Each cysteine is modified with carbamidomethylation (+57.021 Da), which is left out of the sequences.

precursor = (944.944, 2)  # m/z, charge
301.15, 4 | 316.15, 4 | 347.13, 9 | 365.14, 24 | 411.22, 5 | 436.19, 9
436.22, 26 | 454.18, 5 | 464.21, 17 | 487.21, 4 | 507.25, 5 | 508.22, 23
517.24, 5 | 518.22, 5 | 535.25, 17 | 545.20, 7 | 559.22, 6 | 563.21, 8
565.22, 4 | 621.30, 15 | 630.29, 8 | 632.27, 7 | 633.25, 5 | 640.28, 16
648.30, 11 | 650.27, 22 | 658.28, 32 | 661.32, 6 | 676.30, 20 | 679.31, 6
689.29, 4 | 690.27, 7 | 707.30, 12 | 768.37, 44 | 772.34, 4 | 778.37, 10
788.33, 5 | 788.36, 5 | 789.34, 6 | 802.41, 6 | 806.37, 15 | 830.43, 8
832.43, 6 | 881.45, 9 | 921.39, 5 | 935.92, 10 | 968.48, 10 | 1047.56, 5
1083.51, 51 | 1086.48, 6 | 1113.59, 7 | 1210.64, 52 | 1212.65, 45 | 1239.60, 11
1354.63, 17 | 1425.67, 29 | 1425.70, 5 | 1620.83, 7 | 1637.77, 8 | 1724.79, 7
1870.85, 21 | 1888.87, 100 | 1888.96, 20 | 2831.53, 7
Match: YSNVADGVDSIFIDSMR
P(correct): 99%
Alternative assignments: none found
Share of listed intensity explained: 59% | Bonds covered: 11 of 16 | Precursor neutral mass: 1887.873 Da
Interpreted peaks:
508.22 y4
621.30 y5
768.37 y6
881.45 y7
968.48 y8
1083.51 y9
1239.60 y11
1354.63 y12
1425.67 y13
365.14 b3
464.21 b4
535.25 b5
650.27 b6
707.30 b7
806.37 b8
921.39 b9
347.13 b3-H2O
517.24 b5-H2O
518.22 b5-NH3
632.27 b6-H2O
633.25 b6-NH3
689.29 b7-H2O
690.27 b7-NH3
788.36 b8-H2O
789.34 b8-NH3
436.22 a4
507.25 a5
679.31 a7
778.37 a8
935.92 parent-H2O(2+)
1888.87 parent
301.15 int(SNV)

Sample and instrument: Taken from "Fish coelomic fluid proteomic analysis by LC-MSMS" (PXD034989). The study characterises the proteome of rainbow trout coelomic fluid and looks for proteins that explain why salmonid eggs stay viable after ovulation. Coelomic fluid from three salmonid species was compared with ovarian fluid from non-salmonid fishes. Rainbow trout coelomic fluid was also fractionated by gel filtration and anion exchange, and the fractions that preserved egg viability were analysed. Protein cleavage by trypsin. Instrument used: timsTOF Pro.